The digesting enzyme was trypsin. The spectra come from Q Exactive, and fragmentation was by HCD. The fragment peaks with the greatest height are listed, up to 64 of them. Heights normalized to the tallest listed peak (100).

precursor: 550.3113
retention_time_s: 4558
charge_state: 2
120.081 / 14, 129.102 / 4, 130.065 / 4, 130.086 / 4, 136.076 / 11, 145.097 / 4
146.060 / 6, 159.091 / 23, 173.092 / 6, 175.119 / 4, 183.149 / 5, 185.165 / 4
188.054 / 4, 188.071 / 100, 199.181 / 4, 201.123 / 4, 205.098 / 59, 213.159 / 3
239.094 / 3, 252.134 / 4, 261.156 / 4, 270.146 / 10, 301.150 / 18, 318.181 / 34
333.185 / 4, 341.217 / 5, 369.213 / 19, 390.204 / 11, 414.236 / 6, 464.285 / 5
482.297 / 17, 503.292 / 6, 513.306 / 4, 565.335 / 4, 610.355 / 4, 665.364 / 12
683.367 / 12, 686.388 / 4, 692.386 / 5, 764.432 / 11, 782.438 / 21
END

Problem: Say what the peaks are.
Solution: 145.097: a2, 159.091: imm W, 173.092: b2, 185.165: int(VL-CO), 205.098: y1, 213.159: int(VL), 252.134: int(PTA-H2O), 270.146: int(PTA), 301.150: b3, 318.181: y2, 369.213: int(PTAV), 414.236: b4, 482.297: int(PTAVL), 665.364: b7-H2O, 683.367: b7, 686.388: y6, 764.432: b8-H2O, 782.438: b8

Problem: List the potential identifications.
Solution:
1. TAQLPTAVLW | 99%

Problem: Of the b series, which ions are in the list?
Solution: b2, b3, b4, b7 and b8.